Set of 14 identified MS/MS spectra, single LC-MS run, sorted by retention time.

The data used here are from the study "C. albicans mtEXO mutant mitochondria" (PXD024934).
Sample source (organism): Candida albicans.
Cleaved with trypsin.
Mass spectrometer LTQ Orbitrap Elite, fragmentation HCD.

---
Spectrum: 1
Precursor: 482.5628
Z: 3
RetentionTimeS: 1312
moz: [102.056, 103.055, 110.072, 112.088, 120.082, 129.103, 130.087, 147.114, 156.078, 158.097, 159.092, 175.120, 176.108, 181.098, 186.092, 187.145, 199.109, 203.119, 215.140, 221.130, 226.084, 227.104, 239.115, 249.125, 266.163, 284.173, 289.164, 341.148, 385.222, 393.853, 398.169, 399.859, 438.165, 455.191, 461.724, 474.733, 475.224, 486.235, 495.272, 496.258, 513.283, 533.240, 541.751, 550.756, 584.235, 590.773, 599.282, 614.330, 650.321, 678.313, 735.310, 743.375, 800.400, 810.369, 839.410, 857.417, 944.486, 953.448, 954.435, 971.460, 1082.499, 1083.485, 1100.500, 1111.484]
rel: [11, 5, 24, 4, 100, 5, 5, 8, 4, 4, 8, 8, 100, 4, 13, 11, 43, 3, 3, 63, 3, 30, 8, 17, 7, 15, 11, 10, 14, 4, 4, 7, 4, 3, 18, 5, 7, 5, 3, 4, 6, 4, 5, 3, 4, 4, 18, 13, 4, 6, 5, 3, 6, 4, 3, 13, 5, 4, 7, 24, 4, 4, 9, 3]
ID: FTPENGGETQTHK
Confidence: 99%
Calculated monoisotopic mass: 1444.6583 Da
Precursor mass error: +5.7 ppm
Peak labels:
102.06	Imm-E
110.07	Imm-H
120.08	Imm-F
129.10	y1-H2O
130.09	y1-NH3
147.11	y1
181.10	int(TP-H2O)
199.11	int(TP)
221.13	a2
227.10	int(PE)
239.12	int(TH)
249.13	b2
266.16	y2-H2O
284.17	y2
341.15	int(PEN)
385.22	y3
398.17	int(PENG)
399.86	y11+++
455.19	int(PENGG)
475.22	b4
486.24	y9++
495.27	y4-H2O
496.26	y4-NH3
513.28	y4
541.75	y10-H2O++
550.76	y10++
584.24	int(PENGGE)
590.77	y11-NH3++
599.28	y11++
614.33	y5
743.38	y6
800.40	y7
839.41	y8-H2O
857.42	y8
953.45	y9-H2O
954.44	y9-NH3
971.46	y9
1082.50	y10-H2O
1083.49	y10-NH3
1100.50	y10

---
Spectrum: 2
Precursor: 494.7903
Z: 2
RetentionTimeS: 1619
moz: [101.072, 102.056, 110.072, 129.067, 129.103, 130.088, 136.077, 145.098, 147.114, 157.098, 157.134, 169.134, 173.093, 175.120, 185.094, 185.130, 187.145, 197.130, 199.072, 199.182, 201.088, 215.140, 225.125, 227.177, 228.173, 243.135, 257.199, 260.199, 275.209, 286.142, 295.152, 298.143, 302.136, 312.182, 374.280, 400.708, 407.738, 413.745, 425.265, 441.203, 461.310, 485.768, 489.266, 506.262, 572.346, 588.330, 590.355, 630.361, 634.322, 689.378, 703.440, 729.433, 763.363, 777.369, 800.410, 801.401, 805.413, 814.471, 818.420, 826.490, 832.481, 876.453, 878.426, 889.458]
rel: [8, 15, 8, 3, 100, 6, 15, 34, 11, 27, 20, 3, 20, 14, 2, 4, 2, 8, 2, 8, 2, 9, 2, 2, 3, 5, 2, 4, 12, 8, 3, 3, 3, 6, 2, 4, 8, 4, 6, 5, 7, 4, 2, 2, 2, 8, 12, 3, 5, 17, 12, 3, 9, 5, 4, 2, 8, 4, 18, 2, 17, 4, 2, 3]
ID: GVEIESVKK
Confidence: 99%
Calculated monoisotopic mass: 987.5601 Da
Precursor mass error: +6.0 ppm
Peak labels:
102.06	Imm-E
129.10	a2
130.09	y1-NH3
147.11	y1
157.10	b2
215.14	int(EI-CO)
225.13	int(EI-H2O)
228.17	int(VK)
243.14	int(EI)
257.20	y2-H2O
275.21	y2
286.14	b3
374.28	y3
407.74	y7-H2O++
461.31	y4
572.35	y5-H2O
590.36	y5
703.44	y6
814.47	y7-H2O
832.48	y7

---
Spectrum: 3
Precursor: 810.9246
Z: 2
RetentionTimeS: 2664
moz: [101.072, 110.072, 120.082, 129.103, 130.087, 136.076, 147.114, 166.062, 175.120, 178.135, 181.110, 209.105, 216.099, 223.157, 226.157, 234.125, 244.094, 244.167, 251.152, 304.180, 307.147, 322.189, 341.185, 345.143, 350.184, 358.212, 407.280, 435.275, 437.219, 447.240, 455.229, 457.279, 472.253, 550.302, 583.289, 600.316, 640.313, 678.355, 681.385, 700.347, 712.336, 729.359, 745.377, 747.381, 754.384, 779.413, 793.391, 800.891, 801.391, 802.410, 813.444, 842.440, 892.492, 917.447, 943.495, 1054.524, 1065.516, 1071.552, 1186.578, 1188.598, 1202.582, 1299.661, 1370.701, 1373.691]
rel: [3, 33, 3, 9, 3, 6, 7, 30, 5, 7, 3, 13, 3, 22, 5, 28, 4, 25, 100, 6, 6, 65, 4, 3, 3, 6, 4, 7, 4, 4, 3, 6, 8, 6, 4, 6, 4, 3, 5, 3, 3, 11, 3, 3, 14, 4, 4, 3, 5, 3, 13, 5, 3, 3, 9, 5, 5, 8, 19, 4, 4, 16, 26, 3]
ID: LHAIDQTIEQNNPK
Confidence: 99%
Calculated monoisotopic mass: 1619.8267 Da
Precursor mass error: +4.9 ppm
Peak labels:
101.07	Imm-Q
110.07	Imm-H
129.10	y1-H2O
130.09	y1-NH3
147.11	y1
181.11	int(HA-CO)
209.11	int(HA)
216.10	int(DQ-CO)
223.16	a2
226.16	y2-H2O
244.09	int(DQ)
244.17	y2
251.15	b2
304.18	b3-H2O
322.19	b3
341.19	y3-NH3
345.14	int(DQT)
358.21	y3
407.28	a4
435.28	b4
437.22	int(HAID)
455.23	y4-NH3
472.25	y4
550.30	b5
583.29	y5-NH3
600.32	y5
678.36	b6
712.34	y6-NH3
729.36	y6
745.38	y13-H2O++
754.38	y13++
779.41	b7
802.41	precursor-NH3++
842.44	y7
892.49	b8
943.50	y8
1054.52	y9-NH3
1071.55	y9
1186.58	y10
1299.66	y11
1370.70	y12

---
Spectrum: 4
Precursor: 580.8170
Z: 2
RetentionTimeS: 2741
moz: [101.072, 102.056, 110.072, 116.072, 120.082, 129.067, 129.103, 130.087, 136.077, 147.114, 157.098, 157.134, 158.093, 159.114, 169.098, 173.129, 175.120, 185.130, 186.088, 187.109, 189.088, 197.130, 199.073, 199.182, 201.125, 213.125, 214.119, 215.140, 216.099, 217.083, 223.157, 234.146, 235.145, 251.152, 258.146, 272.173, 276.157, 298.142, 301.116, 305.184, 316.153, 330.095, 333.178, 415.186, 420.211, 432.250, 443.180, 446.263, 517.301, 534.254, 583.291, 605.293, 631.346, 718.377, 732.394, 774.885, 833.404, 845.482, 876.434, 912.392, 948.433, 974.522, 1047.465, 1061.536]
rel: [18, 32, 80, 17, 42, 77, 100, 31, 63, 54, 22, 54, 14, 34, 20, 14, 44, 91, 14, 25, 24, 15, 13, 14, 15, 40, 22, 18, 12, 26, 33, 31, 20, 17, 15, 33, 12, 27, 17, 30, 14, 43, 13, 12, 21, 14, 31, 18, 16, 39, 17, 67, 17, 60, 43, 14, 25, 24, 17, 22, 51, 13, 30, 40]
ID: VSELTNAGLEK
Confidence: 99%
Calculated monoisotopic mass: 1159.6085 Da
Precursor mass error: +9.5 ppm
Peak labels:
102.06	Imm-E
129.10	y1-H2O
130.09	y1-NH3
147.11	y1
159.11	a2
169.10	b2-H2O
187.11	b2
258.15	y2-H2O
276.16	y2
298.14	b3-H2O
316.15	b3
446.26	y4
517.30	y5
631.35	y6
732.39	y7
845.48	y8
974.52	y9

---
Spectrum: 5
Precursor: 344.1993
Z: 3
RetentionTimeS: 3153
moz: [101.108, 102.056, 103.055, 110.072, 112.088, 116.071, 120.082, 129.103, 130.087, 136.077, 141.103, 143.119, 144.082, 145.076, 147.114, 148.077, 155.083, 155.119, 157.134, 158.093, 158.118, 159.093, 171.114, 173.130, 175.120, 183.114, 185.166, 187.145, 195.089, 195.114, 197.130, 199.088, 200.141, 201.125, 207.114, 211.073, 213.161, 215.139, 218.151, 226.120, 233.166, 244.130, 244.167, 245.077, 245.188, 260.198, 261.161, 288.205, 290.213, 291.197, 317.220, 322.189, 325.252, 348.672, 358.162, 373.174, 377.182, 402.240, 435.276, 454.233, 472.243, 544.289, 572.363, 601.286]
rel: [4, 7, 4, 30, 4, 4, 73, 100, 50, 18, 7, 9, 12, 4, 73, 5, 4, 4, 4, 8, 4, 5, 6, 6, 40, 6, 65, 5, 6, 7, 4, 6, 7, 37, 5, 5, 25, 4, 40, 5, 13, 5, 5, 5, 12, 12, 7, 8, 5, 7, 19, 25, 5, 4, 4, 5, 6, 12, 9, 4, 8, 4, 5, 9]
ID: DLKDELVAK
Confidence: 99%
Calculated monoisotopic mass: 1029.5706 Da
Precursor mass error: +5.3 ppm
Peak labels:
101.11	Imm-K
102.06	Imm-E
129.10	y1-H2O
130.09	y1-NH3
147.11	y1
200.14	y2-H2O
201.13	a2
218.15	y2
317.22	y3
358.16	int(DEL)
373.17	int(KDE)
454.23	b4-H2O
472.24	b4
601.29	b5

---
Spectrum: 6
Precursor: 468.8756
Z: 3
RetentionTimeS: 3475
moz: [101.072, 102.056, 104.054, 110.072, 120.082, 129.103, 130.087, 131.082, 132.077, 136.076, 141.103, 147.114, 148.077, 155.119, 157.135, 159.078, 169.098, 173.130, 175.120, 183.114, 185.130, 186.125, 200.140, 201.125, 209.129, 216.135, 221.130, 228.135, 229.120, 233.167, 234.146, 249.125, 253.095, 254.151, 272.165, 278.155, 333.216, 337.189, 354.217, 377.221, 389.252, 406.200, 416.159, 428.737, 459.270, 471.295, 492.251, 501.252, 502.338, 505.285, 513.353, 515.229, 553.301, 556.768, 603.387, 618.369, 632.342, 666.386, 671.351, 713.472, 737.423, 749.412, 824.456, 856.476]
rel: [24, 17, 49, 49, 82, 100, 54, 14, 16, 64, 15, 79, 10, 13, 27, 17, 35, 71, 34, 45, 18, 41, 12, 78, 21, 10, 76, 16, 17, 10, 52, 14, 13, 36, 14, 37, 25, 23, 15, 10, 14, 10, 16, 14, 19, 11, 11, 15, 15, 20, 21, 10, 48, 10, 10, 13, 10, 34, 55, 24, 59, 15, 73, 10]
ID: NC[Carbamidomethyl]EDHMINIMK
Confidence: 99%
Calculated monoisotopic mass: 1403.5996 Da
Precursor mass error: +3.8 ppm
Peak labels:
102.06	Imm-E
104.05	Imm-M
110.07	Imm-H
129.10	y1-H2O
130.09	y1-NH3
147.11	y1
278.16	y2
492.25	y8-H2O++
501.25	y8++
505.29	y4
556.77	y9-H2O++
618.37	y5
749.41	y6
Likely co-fragmented peptide: LSALGYVSK [z=2] - b2 201.13, y2 234.15, b3 272.17, y3 333.22, y5 553.30, y6 666.39, y7 737.42, y8 824.46

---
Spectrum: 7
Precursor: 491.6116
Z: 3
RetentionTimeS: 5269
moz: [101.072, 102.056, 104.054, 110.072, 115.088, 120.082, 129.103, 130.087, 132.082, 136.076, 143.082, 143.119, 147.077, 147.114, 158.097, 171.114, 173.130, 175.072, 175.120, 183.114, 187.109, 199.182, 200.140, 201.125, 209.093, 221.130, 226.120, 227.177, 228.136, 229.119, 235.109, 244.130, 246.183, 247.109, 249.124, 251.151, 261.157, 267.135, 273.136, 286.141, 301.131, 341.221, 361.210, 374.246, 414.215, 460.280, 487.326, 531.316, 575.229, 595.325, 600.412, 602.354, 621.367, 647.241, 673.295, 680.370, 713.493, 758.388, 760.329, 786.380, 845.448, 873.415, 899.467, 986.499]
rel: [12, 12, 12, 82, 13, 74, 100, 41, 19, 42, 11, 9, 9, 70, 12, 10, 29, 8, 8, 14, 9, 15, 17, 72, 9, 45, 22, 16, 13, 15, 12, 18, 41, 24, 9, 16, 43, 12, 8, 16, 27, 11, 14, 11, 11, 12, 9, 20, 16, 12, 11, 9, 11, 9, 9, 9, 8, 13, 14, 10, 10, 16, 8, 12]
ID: ISSGDYHLLLLNK
Confidence: 99%
Calculated monoisotopic mass: 1471.8035 Da
Precursor mass error: +6.4 ppm
Peak labels:
110.07	Imm-H
129.10	y1-H2O
130.09	y1-NH3
136.08	Imm-Y
147.11	y1
173.13	a2
183.11	b2-H2O
201.13	b2
244.13	y2-NH3
261.16	y2
341.22	int(LLN)
374.25	y3
414.22	int(YHL)
487.33	y4
600.41	y5
680.37	y12++
713.49	y6
760.33	b7
873.42	b8
986.50	b9

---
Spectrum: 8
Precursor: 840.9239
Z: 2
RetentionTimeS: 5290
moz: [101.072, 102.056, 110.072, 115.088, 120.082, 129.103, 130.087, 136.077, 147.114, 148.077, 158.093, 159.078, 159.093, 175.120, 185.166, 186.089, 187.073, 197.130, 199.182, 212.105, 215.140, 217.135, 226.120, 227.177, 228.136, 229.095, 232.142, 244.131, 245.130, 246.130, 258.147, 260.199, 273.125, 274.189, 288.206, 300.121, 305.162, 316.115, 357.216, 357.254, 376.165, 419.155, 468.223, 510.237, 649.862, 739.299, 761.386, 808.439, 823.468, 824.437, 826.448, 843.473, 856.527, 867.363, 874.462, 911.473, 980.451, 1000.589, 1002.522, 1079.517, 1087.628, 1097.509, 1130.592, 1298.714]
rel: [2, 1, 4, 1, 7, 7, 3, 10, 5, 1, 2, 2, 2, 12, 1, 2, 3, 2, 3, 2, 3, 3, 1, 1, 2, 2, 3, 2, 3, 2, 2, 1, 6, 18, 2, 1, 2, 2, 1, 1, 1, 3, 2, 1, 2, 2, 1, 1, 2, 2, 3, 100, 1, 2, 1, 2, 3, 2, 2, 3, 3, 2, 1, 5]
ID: IINNFVIQGGDYDGR
Confidence: 99%
Calculated monoisotopic mass: 1679.8267 Da
Precursor mass error: +3.9 ppm
Peak labels:
101.07	Imm-Q
120.08	Imm-F
136.08	Imm-Y
158.09	y1-NH3
175.12	y1
199.18	a2
227.18	b2
232.14	y2
510.24	y4
739.30	y7
867.36	y8
980.45	y9
1079.52	y10

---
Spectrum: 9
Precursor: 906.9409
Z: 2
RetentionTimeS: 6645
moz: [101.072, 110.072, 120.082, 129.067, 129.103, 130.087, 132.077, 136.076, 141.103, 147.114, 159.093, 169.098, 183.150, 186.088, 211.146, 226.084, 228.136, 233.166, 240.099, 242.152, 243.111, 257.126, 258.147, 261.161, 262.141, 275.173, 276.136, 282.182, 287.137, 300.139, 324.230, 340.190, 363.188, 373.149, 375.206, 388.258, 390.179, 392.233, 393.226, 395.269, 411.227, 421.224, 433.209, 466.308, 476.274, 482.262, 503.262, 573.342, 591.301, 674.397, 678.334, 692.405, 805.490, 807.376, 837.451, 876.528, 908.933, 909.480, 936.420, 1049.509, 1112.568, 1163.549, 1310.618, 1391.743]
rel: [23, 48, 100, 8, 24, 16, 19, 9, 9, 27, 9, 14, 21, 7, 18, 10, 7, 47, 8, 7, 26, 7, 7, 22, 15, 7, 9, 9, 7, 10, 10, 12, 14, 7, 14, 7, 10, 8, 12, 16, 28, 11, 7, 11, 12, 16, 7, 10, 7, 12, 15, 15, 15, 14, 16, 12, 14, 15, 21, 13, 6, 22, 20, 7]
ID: FLNQFNLEESDLTDK
Confidence: 99%
Calculated monoisotopic mass: 1811.8578 Da
Precursor mass error: +5.2 ppm
Peak labels:
101.07	Imm-Q
120.08	Imm-F
129.10	y1-H2O
130.09	y1-NH3
147.11	y1
233.17	a2
261.16	b2
262.14	y2
363.19	y3
375.21	b3
390.18	int(NQF)
476.27	y4
503.26	b4
591.30	y5
678.33	y6
807.38	y7
936.42	y8
1049.51	y9
1163.55	y10
1310.62	y11

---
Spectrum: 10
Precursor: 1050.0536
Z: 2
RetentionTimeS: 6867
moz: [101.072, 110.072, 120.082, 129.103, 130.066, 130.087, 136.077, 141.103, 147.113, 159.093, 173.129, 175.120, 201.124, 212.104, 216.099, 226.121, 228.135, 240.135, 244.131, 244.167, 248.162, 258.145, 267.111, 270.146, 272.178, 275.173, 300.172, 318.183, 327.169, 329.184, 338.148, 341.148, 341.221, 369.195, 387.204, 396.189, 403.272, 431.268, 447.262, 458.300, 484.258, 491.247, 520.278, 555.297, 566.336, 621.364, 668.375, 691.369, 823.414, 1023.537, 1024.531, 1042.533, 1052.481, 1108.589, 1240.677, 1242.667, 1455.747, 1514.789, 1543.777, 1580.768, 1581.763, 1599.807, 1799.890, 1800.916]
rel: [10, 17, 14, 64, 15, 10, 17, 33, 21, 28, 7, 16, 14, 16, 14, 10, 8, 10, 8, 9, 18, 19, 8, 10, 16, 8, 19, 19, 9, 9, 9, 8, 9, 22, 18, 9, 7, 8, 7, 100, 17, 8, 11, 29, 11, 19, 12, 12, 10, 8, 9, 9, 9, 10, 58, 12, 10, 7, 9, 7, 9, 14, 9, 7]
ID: IWSLGSSQPNFTLIAHEAK
Confidence: 99%
Calculated monoisotopic mass: 2098.0847 Da
Precursor mass error: +3.8 ppm
Peak labels:
101.07	Imm-Q
110.07	Imm-H
120.08	Imm-F
129.10	y1-H2O
130.09	y1-NH3
147.11	y1
159.09	Imm-W
201.12	y2-NH3
240.14	int(SLG-H2O)
258.15	int(SLG)
272.18	a2
300.17	b2
329.18	y3-H2O
338.15	int(AHE)
369.20	b3-H2O
387.20	b3
484.26	y4
555.30	y5
668.38	y6
1240.68	y11
1455.75	y13
1599.81	y15

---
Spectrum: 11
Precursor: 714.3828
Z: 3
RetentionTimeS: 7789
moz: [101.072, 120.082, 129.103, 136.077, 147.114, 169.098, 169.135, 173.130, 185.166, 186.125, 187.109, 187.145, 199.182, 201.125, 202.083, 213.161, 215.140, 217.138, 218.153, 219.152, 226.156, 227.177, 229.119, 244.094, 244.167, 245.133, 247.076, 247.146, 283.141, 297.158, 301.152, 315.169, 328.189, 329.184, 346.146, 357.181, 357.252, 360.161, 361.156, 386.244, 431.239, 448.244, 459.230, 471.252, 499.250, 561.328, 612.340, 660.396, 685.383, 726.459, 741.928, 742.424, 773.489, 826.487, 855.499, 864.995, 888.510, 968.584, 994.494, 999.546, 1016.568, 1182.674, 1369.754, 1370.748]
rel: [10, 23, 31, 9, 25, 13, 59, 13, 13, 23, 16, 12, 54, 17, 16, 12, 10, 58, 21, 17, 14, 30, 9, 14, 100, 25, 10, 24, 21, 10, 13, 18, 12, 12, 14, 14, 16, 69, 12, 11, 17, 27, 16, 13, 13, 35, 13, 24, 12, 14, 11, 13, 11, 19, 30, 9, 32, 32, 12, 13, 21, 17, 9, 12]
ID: LLEDPANSATLQDLVLTEAK
Confidence: 90%
Calculated monoisotopic mass: 2140.1263 Da
Precursor mass error: +0.1 ppm
Peak labels:
101.07	Imm-Q
129.10	y1-H2O
147.11	y1
199.18	a2
201.13	y2-NH3
218.15	y2
227.18	b2
283.14	int(PAN)
328.19	int(DLV)
329.18	y3-H2O
357.18	int(LQD)
448.24	y4
471.25	b4
561.33	y5
660.40	y6
773.49	y7
888.51	y8
994.49	b10-H2O
999.55	y9-NH3
1016.57	y9
Likely co-fragmented peptide: LMDVIEAANILPK [z=2] - y2 244.17, b2 245.13, y3 357.25, b3 360.16, b4 459.23, y7 726.46, y8 855.50, y9 968.58, y11 1182.67

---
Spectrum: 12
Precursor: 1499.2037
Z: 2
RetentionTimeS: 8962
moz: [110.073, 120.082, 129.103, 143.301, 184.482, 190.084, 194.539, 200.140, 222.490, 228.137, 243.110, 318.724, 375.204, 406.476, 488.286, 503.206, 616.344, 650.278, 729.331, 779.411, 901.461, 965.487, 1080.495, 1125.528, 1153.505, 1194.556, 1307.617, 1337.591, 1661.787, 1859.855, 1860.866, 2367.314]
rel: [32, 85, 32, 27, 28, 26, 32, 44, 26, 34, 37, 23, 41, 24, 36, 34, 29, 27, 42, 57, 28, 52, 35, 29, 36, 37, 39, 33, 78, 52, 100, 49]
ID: NLFNQEMFNPTPQELNDWYQNQVK
Confidence: 90%
Calculated monoisotopic mass: 2996.3763 Da
Precursor mass error: +5.5 ppm
Peak labels:
120.08	Imm-F
129.10	y1-H2O
200.14	a2
228.14	b2
243.11	int(NQ)
375.20	b3
488.29	y4
616.34	y5
729.33	b6-NH3
779.41	y6
965.49	y7
1080.50	y8
1194.56	y9
1307.62	y10
1661.79	y13
1859.86	y15
1860.87	y15 M+1

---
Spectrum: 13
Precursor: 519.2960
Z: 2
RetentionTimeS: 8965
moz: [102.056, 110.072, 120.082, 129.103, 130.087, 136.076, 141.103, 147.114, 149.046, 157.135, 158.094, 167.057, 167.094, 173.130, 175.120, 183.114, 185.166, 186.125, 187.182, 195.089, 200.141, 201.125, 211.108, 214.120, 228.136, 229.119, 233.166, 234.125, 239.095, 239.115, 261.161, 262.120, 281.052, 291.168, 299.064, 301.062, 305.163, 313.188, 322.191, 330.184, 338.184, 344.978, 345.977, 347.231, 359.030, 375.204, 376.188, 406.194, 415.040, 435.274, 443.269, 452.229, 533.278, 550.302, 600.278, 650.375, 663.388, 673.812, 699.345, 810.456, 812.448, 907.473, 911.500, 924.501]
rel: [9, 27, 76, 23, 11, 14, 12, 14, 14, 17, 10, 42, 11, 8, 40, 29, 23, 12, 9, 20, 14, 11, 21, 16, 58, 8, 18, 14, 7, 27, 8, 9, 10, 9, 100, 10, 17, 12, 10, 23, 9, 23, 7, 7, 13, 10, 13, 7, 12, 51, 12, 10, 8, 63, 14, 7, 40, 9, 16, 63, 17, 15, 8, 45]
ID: INFIDLFR
Confidence: 99%
Calculated monoisotopic mass: 1036.5706 Da
Precursor mass error: +6.6 ppm
Peak labels:
120.08	Imm-F
158.09	y1-NH3
175.12	y1
200.14	a2
201.13	int(ID-CO)
211.11	b2-NH3
228.14	b2
229.12	int(ID)
233.17	int(FI-CO)
234.13	int(NF-CO)
261.16	int(FI)
262.12	int(NF)
305.16	y2-NH3
322.19	y2
375.20	b3
376.19	int(FID)
435.27	y3
533.28	y4-NH3
550.30	y4
663.39	y5
810.46	y6
907.47	y7-NH3
924.50	y7

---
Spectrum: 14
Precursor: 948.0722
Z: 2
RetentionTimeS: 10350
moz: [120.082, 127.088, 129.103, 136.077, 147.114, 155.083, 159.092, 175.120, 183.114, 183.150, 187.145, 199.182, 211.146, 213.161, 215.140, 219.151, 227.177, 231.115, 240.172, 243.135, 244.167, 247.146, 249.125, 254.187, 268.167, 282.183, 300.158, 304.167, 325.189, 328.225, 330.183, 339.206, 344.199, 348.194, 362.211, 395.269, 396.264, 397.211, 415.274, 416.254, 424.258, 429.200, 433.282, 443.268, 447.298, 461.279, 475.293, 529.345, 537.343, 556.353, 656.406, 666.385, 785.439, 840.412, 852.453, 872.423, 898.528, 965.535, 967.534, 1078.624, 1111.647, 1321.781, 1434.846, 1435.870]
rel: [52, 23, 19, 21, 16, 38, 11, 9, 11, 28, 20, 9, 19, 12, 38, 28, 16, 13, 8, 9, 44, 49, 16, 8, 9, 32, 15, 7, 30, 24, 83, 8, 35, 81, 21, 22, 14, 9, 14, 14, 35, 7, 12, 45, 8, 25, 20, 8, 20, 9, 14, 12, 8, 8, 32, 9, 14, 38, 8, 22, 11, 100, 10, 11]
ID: VFTLLPLNVIEGELLPK
Confidence: 99%
Calculated monoisotopic mass: 1894.1179 Da
Precursor mass error: +6.3 ppm
Peak labels:
120.08	Imm-F
129.10	y1-H2O
147.11	y1
183.15	int(LP-CO)
187.15	int(TL-CO)
199.18	int(LL-CO)
211.15	int(LP)
213.16	int(VI)
215.14	int(TL)
219.15	a2
227.18	int(LL)
231.12	int(FT-H2O)
243.14	int(IE)
244.17	y2
247.15	b2
249.13	int(FT)
300.16	int(IEG)
325.19	int(PLN)
328.23	int(TLL)
330.18	b3-H2O
344.20	int(FTL-H2O)
348.19	b3
362.21	int(FTL)
424.26	int(PLNV)
429.20	int(IEGE)
433.28	a4
443.27	b4-H2O
461.28	b4
475.29	int(FTLL)
537.34	int(PLNVI)
556.35	b5-H2O
656.41	y6
666.39	int(PLNVIE)
785.44	y7
1111.65	y10
1321.78	y12